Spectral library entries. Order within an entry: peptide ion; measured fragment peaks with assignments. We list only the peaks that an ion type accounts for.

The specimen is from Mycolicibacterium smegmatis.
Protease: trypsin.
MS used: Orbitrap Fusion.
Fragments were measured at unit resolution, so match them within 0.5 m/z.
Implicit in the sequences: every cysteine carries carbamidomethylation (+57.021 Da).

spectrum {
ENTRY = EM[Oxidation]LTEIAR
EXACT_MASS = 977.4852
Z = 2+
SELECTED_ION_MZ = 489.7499
157.1 | 26 <y1-H2O>
175.1 | 36 <y1>
229.2 | 12 <y2-NH3>
246.2 | 23 <y2>
259.1 | 60 <b2-H2O>
277.1 | 12 <b2>
359.3 | 32 <y3>
372.2 | 8 <b3-H2O>
473.2 | 12 <b4-H2O>
589.4 | 100 <y5>
590.5 | 18 <y5 isotope>
702.5 | 89 <y6>
703.5 | 20 <y6 isotope>
}
Certainty: 99%

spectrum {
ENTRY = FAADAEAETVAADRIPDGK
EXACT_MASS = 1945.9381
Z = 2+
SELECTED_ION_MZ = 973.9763
129.2 | 32 <y1-H2O>
147.1 | 23 <y1>
186.1 | 37 <y2-H2O>
191.1 | 34 <a2>
201.1 | 23 <b2-H2O>
204.2 | 50 <y2>
219.1 | 55 <b2>
272.2 | 25 <b3-H2O>
290.2 | 22 <b3>
387.2 | 26 <b4-H2O>
405.2 | 52 <b4>
416.2 | 46 <y4>
458.3 | 24 <b5-H2O>
521.6 | 21 <y10²⁺>
529.4 | 34 <y5>
587.3 | 20 <b6-H2O>
676.4 | 22 <b7>
685.4 | 28 <y6>
800.4 | 24 <y7>
871.4 | 35 <y8>
942.5 | 100 <y9>
943.5 | 35 <y9 isotope>
964.9 | 20 <parent-H2O²⁺>
1041.6 | 26 <y10>
1042.7 | 17 <y10 isotope>
1142.7 | 51 <y11>
1143.6 | 24 <y11 isotope>
1271.7 | 38 <y12>
1272.8 | 20 <y12 isotope>
1342.7 | 21 <y13>
}
Certainty: 99%

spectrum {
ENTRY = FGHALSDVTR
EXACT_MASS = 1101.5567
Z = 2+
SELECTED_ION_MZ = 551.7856
175.1 | 100 <y1>
177.0 | 21 <a2>
187.1 | 16 <b2-H2O>
342.2 | 54 <b3>
375.2 | 31 <y3>
413.1 | 23 <b4>
449.8 | 54 <y8²⁺>
478.4 | 17 <y9²⁺>
490.3 | 25 <y4>
542.9 | 23 <parent-H2O²⁺>
577.3 | 44 <y5>
690.4 | 50 <y6>
761.4 | 61 <y7>
762.5 | 29 <y7 isotope>
}
Certainty: 99%

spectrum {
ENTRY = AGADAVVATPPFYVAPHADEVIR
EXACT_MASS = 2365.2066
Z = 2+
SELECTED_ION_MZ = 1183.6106
129.1 | 93 <b2>
175.2 | 48 <y1>
315.2 | 64 <b4>
386.2 | 94 <b5>
485.2 | 85 <b6>
584.4 | 41 <b7>
709.1 | 55 <y12²⁺>
805.9 | 100 <y14²⁺>
936.5 | 56 <y8>
1007.5 | 67 <y9>
1175.0 | 53 <parent-H2O²⁺>
1269.7 | 41 <y11>
}
Certainty: 99%

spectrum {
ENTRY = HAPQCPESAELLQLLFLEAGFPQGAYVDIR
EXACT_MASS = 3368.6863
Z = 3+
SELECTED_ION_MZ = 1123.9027
136.1 | 15 <imm. Y>
175.1 | 45 <y1>
209.2 | 15 <b2>
288.2 | 100 <y2>
403.2 | 15 <y3>
417.3 | 21 <b4-NH3>
554.5 | 33 <b10²⁺>
594.2 | 23 <b5>
665.4 | 15 <y5>
667.6 | 52 <b12²⁺>
731.5 | 43 <b13²⁺>
787.8 | 53 <b14²⁺>
820.3 | 18 <b7>
1018.6 | 89 <y9>
1019.6 | 65 <y9 isotope>
1107.5 | 21 <b10>
1165.6 | 17 <y10>
1222.6 | 48 <y11>
1223.7 | 40 <y11 isotope>
1293.7 | 17 <y12>
}
Certainty: 99%